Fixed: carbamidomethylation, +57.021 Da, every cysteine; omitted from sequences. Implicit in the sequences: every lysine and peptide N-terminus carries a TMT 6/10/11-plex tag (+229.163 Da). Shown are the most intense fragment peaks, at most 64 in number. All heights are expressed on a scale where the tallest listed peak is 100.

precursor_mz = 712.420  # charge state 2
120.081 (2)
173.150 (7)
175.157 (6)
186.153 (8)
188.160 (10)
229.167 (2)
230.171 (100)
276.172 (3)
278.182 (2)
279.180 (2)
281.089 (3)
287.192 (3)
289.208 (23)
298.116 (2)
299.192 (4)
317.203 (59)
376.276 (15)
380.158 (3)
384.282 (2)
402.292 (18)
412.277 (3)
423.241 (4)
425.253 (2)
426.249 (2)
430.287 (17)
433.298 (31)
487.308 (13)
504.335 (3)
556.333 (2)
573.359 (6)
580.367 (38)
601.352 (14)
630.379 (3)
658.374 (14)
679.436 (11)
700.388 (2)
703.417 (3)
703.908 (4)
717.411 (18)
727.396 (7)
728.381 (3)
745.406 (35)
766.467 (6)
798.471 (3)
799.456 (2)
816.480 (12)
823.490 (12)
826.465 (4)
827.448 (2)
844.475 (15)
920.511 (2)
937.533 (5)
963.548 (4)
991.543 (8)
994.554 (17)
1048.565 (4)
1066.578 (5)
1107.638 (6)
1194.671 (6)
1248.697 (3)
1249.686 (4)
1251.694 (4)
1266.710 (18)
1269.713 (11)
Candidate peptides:
#1 SIGNGSVFGK, confident
Molecular formula: C58[13C]8H108N14[15N]2O18 | Bonds covered: 9 of 9 | Taxon: Mus musculus | Precursor neutral mass: 1422.825 Da | Termini: one end was not made by the enzyme | Residues whose order the peaks leave open: none
Marked peaks: 376.276: y1 +K | 433.298: y2 +G | 580.367: y3 +F | 679.436: y4 +V | 766.467: y5 +S | 823.490: y6 +G | 937.533: y7 +N | 994.554: y8 +G | 1107.638: y9 +I | 317.203: b1 +S | 430.287: b2 +I | 487.308: b3 +G | 601.352: b4 +N | 658.374: b5 +G | 745.406: b6 +S | 844.475: b7 +V | 991.543: b8 +F | 1048.565: b9 +G | 920.511: y7-17 | 412.277: b2-18 | 727.396: b6-18 | 728.381: b6-17 | 826.465: b7-18 | 827.448: b7-17 | 289.208: a1 | 402.292: a2 | 573.359: a4 | 630.379: a5 | 717.411: a6 | 816.480: a7 | 963.548: a8 | 703.417: parent-18^2 | 703.908: parent-17^2 | 120.081: Imm-F | 230.171: intact tag

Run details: Sample organism: Mus musculus. Conditions of this sample: run type: fraction series; material: soleus muscle. The digestion used trypsin. Instrument: LTQ Orbitrap Elite; fragmentation: HCD.